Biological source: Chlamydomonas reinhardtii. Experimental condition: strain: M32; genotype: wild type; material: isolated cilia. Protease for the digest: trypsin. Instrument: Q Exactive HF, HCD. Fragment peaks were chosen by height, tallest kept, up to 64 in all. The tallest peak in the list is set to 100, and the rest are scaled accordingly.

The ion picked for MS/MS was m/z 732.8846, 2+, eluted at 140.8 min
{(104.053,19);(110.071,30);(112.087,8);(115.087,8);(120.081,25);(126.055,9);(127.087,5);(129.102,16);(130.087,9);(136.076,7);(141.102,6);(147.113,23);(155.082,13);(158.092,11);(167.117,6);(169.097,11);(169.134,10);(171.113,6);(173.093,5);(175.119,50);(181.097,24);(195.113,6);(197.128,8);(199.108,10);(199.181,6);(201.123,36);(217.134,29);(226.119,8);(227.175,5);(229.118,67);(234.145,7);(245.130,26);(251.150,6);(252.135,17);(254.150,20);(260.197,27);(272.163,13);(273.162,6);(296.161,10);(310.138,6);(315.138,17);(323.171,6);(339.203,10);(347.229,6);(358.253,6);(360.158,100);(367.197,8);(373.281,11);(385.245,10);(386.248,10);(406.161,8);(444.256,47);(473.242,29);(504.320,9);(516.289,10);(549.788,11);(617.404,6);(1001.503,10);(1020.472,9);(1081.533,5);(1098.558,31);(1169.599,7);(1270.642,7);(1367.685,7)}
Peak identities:
- 175.119: y1
- 516.289: y5
- 1001.503: y10
- 1098.558: y11
- 549.788: y11 2+
- 1169.599: y12
- 1270.642: y13
- 195.113: b2
- 296.161: b3
- 367.197: b4
- 158.092: y1-NH3
- 1081.533: y11-NH3
- 167.117: a2
- 339.203: a4
- 112.087: imm R-NH3
Top hit: PPTAPGSQNVGNAVR (0.99)
Mods: none
Formula: C61H101N21O21
Precursor mass error: +4.5 ppm
Share of listed intensity explained: 19%
Bond coverage: 6 of 14
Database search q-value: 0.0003
Order not fixed by the main ion series: G6-V10, G11-V14